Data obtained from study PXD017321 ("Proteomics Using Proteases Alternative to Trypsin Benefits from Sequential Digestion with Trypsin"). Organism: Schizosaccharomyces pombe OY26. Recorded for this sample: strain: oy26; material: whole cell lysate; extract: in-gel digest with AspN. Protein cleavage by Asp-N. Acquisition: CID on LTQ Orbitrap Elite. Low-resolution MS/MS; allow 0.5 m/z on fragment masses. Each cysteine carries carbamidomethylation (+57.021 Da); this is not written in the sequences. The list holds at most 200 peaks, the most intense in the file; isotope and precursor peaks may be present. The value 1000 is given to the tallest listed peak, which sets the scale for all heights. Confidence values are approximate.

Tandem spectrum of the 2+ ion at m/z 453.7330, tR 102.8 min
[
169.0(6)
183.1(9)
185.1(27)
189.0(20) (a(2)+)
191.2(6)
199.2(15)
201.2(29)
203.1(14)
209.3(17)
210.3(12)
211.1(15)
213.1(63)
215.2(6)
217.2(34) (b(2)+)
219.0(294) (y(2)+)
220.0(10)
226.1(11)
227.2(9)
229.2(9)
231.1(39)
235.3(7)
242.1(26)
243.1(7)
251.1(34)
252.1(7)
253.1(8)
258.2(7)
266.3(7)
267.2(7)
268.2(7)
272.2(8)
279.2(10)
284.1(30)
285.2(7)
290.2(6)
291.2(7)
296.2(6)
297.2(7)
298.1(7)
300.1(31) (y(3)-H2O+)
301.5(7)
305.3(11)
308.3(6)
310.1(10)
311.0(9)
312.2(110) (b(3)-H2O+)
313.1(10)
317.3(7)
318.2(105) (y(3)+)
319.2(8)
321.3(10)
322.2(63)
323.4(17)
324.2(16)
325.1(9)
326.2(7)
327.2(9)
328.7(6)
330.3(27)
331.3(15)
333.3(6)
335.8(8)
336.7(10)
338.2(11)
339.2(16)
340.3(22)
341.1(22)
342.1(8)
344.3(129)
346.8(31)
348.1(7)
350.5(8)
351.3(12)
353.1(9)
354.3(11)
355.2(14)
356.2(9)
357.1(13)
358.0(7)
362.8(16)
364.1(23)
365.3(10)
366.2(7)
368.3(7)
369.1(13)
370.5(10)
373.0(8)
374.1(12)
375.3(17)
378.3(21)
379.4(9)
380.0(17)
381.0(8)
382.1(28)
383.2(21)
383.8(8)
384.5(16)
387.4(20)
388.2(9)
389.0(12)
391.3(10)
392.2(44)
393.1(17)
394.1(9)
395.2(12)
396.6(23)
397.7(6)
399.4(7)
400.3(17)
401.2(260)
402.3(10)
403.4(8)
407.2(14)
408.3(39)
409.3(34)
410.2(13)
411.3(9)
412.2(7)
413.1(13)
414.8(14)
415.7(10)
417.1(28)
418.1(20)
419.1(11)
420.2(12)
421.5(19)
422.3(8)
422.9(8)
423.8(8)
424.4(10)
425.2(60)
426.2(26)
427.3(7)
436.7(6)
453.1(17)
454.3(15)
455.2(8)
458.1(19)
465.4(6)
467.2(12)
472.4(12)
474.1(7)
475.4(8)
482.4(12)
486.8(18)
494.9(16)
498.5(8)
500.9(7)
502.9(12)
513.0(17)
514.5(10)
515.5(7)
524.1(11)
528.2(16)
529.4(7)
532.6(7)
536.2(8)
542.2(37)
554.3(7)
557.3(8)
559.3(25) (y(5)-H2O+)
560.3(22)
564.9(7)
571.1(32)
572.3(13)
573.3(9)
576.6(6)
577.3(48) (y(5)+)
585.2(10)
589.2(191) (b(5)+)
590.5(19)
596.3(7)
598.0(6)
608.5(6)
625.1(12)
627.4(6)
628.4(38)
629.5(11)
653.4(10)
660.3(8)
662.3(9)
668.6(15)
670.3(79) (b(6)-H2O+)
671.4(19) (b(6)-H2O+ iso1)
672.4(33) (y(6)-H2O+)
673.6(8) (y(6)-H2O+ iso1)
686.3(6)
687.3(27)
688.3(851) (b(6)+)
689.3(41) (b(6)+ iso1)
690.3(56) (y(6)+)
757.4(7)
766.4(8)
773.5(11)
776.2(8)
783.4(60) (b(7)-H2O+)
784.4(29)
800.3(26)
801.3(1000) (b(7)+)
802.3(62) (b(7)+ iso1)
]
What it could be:
  DTLQMVIS: almost certain, 99%
Modified residues: none
Chemical formula: C38H67N9O14S
Calculated mass: 905.4528 Da
Error: -1.5 ppm
Intensity explained: 52%
Cleavages seen: 5 of 7
Species: Schizosaccharomyces pombe